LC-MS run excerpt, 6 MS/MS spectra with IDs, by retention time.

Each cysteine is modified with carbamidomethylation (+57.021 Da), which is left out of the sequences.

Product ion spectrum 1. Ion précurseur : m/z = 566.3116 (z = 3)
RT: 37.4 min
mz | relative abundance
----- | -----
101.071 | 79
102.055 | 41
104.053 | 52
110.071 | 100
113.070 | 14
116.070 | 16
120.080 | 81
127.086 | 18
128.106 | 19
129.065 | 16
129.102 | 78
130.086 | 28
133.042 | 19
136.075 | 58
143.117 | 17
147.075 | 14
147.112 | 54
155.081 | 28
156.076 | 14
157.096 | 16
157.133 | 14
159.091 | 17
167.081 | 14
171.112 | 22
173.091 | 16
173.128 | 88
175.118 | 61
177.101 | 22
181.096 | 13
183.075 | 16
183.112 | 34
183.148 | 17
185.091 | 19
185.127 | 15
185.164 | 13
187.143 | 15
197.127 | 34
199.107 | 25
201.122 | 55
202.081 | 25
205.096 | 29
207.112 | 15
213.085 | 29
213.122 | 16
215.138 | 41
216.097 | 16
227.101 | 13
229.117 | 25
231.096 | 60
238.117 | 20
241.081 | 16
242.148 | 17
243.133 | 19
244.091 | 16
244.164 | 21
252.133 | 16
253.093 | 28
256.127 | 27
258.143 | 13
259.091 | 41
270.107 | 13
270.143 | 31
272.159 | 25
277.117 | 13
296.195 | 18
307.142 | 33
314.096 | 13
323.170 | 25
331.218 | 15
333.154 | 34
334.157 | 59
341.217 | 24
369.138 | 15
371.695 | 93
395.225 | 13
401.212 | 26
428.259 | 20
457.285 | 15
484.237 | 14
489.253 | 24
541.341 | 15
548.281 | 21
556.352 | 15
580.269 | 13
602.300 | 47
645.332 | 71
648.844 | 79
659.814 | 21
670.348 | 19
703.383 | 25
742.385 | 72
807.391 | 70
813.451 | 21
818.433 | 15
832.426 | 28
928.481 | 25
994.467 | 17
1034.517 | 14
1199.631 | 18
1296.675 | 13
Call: VTSLPSALDQEVGRPK (prob. 99%)
Mass error: -1.5 ppm | From protein: Neurabin-1 (LOC116288073, A0A6P8H5B3) | Observed mass: 1695.913 Da
Peak annotations: 147.112 (y1 +K), 244.164 (y2 +P), 457.285 (y4 +GR), 556.352 (y5 +V), 813.451 (y7 +QE), 928.481 (y8 +D), 1199.631 (y11 +SAL), 1296.675 (y12 +P), 648.844 (y12++), 201.122 (b2 +VT), 129.102 (y1-H2O), 130.086 (y1-NH3), 183.112 (b2-H2O), 270.143 (b3-H2O), 173.128 (a2), 101.071 (imm(Q)), 102.055 (imm(E))

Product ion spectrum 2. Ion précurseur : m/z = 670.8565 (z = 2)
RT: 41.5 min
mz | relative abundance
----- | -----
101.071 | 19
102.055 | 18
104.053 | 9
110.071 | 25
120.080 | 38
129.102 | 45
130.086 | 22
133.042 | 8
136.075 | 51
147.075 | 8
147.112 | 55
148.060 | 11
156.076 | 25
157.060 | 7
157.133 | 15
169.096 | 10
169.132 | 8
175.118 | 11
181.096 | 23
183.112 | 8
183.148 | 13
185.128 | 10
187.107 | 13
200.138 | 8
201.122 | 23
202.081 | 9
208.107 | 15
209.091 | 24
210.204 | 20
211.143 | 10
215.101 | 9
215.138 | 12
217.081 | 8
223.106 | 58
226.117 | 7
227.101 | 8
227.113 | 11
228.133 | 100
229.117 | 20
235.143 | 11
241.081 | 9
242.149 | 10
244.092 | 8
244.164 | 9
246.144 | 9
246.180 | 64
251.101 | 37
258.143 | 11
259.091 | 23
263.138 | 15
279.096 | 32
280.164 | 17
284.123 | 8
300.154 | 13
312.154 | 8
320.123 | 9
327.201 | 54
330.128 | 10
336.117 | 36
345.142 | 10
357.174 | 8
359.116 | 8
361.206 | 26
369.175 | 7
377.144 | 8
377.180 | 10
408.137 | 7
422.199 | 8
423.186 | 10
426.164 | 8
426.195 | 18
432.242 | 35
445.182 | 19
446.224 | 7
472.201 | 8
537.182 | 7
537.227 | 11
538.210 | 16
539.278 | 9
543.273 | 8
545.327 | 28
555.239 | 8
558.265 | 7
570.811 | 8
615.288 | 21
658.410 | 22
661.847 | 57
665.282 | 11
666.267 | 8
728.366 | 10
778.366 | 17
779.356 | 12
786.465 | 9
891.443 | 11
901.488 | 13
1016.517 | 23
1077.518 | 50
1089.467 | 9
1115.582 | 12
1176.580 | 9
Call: QPVDDQIIADVK (prob. 99%)
Mass error: +0.1 ppm | From protein: COMM domain-containing protein 7-like (LOC116295787, A0A6P8I3T3) | Observed mass: 1339.698 Da
Peak annotations: 147.112 (y1 +K), 246.180 (y2 +V), 361.206 (y3 +D), 432.242 (y4 +A), 545.327 (y5 +I), 658.410 (y6 +I), 786.465 (y7 +Q), 901.488 (y8 +D), 1016.517 (y9 +D), 1115.582 (y10 +V), 226.117 (b2 +QP), 555.239 (b5 +VDD), 129.102 (y1-H2O), 130.086 (y1-NH3), 208.107 (b2-H2O), 209.091 (b2-NH3), 422.199 (b4-H2O), 423.186 (b4-NH3), 537.227 (b5-H2O), 538.210 (b5-NH3), 665.282 (b6-H2O), 666.267 (b6-NH3), 778.366 (b7-H2O), 779.356 (b7-NH3), 891.443 (b8-H2O), 1077.518 (b10-H2O), 1176.580 (b11-H2O), 101.071 (a1), 661.847 (p-H2O++), 300.154 (internal IAD), 312.154 (internal PVD), 330.128 (internal VDD), 357.174 (internal DQI), 359.116 (internal DDQ), 472.201 (internal DDQI)

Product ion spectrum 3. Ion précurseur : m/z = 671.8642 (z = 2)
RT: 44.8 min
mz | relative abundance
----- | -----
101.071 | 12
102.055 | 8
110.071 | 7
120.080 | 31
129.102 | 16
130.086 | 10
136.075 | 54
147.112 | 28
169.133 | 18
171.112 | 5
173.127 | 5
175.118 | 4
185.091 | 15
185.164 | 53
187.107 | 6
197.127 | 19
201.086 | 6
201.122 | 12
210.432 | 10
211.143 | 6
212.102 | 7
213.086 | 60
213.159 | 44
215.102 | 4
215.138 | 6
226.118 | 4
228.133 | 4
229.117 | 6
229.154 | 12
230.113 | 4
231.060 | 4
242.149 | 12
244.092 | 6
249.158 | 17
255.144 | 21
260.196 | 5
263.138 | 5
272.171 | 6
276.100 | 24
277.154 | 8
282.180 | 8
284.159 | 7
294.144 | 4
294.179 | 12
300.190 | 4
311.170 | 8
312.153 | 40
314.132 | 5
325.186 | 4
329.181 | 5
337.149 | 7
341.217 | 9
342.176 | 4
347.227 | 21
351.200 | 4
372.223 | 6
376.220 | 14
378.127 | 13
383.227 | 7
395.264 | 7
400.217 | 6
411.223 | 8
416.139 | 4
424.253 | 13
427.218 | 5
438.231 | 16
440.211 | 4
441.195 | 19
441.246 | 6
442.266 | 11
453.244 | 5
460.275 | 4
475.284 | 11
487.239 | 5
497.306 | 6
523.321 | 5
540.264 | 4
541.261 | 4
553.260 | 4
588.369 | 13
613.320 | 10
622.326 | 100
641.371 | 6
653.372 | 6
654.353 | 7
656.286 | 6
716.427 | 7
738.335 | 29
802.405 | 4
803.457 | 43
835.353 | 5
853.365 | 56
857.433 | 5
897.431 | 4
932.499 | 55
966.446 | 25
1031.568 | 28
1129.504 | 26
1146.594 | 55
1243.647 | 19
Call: VPDVESQLQSIK (prob. 99%)
Mass error: -0.1 ppm | From protein: Prominin-1-A-like isoform X1 (LOC116292800, A0A6P8HTV5) | Observed mass: 1341.714 Da
Peak annotations: 147.112 (y1 +K), 260.196 (y2 +I), 347.227 (y3 +S), 475.284 (y4 +Q), 588.369 (y5 +L), 716.427 (y6 +Q), 803.457 (y7 +S), 932.499 (y8 +E), 1031.568 (y9 +V), 1146.594 (y10 +D), 1243.647 (y11 +P), 622.326 (y11++), 197.127 (b2 +VP), 312.153 (b3 +D), 411.223 (b4 +V), 540.264 (b5 +E), 129.102 (y1-H2O), 130.086 (y1-NH3), 613.320 (y11-H2O++), 294.144 (b3-H2O), 169.133 (a2), 284.159 (a3), 383.227 (a4), 311.170 (internal SQL-H2O), 329.181 (internal SQL), 441.195 (internal PDVE), 442.266 (internal LQSI), 656.286 (internal PDVESQ), 101.071 (imm(Q)), 102.055 (imm(E))

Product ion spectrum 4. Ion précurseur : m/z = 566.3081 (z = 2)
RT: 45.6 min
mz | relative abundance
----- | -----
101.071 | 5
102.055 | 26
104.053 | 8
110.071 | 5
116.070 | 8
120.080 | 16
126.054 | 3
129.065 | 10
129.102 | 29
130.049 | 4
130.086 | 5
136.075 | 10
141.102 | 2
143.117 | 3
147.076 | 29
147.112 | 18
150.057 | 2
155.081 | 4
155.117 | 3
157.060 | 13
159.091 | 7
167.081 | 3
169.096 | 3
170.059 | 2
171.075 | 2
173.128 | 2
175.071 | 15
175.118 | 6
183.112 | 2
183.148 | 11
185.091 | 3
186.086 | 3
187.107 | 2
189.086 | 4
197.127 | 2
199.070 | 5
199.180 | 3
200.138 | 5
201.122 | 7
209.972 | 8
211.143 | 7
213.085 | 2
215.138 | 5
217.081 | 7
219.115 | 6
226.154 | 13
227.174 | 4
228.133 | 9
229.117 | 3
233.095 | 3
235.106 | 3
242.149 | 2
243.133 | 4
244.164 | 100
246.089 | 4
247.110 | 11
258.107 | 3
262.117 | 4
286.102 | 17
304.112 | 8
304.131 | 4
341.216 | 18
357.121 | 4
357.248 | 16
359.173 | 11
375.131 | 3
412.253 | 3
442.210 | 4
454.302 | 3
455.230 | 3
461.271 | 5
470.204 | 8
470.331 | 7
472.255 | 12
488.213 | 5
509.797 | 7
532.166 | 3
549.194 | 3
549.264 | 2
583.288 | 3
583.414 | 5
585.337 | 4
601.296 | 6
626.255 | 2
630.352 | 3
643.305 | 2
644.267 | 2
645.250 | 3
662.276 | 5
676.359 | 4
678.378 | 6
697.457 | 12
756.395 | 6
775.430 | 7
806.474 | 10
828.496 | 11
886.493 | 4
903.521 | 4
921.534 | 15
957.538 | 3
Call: SSEMNILIPK (prob. 99%)
Mass error: +1.0 ppm | From protein: Adenylyl cyclase-associated protein (LOC116292297, A0A6P8HGA7) | Observed mass: 1130.602 Da
Peak annotations: 147.112 (y1 +K), 244.164 (y2 +P), 357.248 (y3 +I), 470.331 (y4 +L), 583.414 (y5 +I), 697.457 (y6 +N), 828.496 (y7 +M), 957.538 (y8 +E), 175.071 (b2 +SS), 304.112 (b3 +E), 549.194 (b5 +MN), 662.276 (b6 +I), 129.102 (y1-H2O), 130.086 (y1-NH3), 226.154 (y2-H2O), 157.060 (b2-H2O), 286.102 (b3-H2O), 532.166 (b5-NH3), 644.267 (b6-H2O), 645.250 (b6-NH3), 147.076 (a2), 341.216 (internal NIL), 357.121 (internal EMN-H2O), 359.173 (internal MNI), 375.131 (internal EMN), 454.302 (internal NILI), 472.255 (internal MNIL), 488.213 (internal EMNI), 102.055 (imm(E)), 104.053 (imm(M))

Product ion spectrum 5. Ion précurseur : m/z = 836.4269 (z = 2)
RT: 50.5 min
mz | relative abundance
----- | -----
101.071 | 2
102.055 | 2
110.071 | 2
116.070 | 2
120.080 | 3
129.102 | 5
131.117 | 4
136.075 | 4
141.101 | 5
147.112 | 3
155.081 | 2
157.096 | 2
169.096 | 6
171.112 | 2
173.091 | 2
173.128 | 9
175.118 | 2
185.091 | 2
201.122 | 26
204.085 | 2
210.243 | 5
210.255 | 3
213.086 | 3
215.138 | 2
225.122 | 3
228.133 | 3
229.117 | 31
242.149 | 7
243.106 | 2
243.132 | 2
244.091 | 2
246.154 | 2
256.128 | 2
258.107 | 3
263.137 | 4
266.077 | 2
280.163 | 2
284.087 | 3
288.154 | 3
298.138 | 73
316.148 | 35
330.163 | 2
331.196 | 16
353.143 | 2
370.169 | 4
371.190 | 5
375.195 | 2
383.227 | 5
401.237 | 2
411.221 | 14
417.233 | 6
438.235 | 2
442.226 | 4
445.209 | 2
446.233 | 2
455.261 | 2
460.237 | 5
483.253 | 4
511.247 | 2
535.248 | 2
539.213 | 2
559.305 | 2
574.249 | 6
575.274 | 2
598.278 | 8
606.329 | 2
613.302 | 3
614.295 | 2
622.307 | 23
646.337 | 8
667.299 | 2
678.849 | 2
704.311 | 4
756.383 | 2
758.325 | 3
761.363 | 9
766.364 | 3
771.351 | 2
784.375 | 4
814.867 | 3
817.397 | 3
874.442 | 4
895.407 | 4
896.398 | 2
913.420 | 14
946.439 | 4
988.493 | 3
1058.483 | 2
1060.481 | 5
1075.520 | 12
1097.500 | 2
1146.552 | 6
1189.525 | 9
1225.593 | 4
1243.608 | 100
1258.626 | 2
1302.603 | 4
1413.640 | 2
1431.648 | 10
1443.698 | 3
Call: DISIPASNIDSVEPSK (prob. 99%)
Mass error: +1.8 ppm | From protein: Transcription elongation factor SPT5 (LOC116293824, A0A6P8HWX2) | Observed mass: 1670.839 Da
Peak annotations: 147.112 (y1 +K), 331.196 (y3 +PS), 460.237 (y4 +E), 559.305 (y5 +V), 646.337 (y6 +S), 761.363 (y7 +D), 874.442 (y8 +I), 988.493 (y9 +N), 1075.520 (y10 +S), 1146.552 (y11 +A), 1243.608 (y12 +P), 622.307 (y12++), 678.849 (y13++ +I), 229.117 (b2 +DI), 316.148 (b3 +S), 129.102 (y1-H2O), 442.226 (y4-H2O), 1225.593 (y12-H2O), 613.302 (y12-H2O++), 298.138 (b3-H2O), 411.221 (b4-H2O), 201.122 (a2), 288.154 (a3), 141.101 (internal PA-CO), 157.096 (internal PS-CO), 169.096 (internal PA), 185.091 (internal PS), 228.133 (internal NI), 256.128 (internal PAS), 370.169 (internal PASN), 483.253 (internal PASNI), 598.278 (internal PASNID), 102.055 (imm(E))
Likely also present: LQELENELEEAEAR/2 at m/z 836.90, with 175.118 (y1), 242.149 (b2), 246.154 (y2), 371.190 (b3), 375.195 (y3), 446.233 (y4), 575.274 (y5), 817.397 (y7), 946.439 (y8), 1060.481 (y9), 1189.525 (y10), 1302.603 (y11), 1431.648 (y12)

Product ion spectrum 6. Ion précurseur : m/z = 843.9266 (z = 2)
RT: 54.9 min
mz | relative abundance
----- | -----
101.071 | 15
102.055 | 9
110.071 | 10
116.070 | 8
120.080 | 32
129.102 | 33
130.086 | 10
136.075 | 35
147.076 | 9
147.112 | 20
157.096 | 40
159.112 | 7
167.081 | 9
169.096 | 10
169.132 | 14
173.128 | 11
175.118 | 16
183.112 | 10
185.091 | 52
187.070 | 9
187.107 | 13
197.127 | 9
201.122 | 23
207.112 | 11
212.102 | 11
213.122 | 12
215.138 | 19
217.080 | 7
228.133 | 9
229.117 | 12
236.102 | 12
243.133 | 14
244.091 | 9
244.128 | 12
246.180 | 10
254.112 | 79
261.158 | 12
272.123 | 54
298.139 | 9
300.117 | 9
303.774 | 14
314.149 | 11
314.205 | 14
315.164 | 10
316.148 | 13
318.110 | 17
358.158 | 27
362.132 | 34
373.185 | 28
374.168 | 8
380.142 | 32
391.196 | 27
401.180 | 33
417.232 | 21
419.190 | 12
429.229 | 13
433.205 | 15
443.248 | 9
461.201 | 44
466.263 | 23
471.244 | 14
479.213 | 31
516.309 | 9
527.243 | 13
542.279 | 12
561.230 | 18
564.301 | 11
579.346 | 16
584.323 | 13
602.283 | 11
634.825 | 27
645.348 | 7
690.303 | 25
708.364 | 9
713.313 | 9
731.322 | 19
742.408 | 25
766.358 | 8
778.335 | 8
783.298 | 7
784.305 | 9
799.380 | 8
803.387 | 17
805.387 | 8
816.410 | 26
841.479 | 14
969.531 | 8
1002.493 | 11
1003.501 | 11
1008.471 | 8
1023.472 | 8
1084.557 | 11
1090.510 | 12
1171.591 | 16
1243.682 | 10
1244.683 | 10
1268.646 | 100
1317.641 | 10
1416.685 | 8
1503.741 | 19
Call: SPSFPSDQVYIGYVK (prob. 99%)
Mass error: +5.1 ppm | From protein: Protocadherin-like protein (LOC116305706, A0A6P8J133) | Observed mass: 1685.839 Da
Peak annotations: 147.112 (y1 +K), 246.180 (y2 +V), 466.263 (y4 +GY), 579.346 (y5 +I), 742.408 (y6 +Y), 841.479 (y7 +V), 969.531 (y8 +Q), 1084.557 (y9 +D), 1171.591 (y10 +S), 1268.646 (y11 +P), 634.825 (y11++), 708.364 (y12++ +F), 185.091 (b2 +SP), 272.123 (b3 +S), 419.190 (b4 +F), 129.102 (y1-H2O), 130.086 (y1-NH3), 167.081 (b2-H2O), 254.112 (b3-H2O), 401.180 (b4-H2O), 157.096 (a2), 244.128 (a3), 391.196 (a4), 300.117 (internal PSD), 527.243 (internal PSDQV), 690.303 (internal PSDQVY), 101.071 (imm(Q)), 120.080 (imm(F)), 136.075 (imm(Y))

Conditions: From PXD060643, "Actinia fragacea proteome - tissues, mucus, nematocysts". Taxon: Actinia fragacea. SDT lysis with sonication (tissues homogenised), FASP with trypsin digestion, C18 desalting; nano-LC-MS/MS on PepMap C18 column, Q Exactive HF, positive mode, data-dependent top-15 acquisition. Sample details: extract: SDT buffer protein extract, trypsin digest. The sample was digested using trypsin. The measurements were made on Q Exactive HF.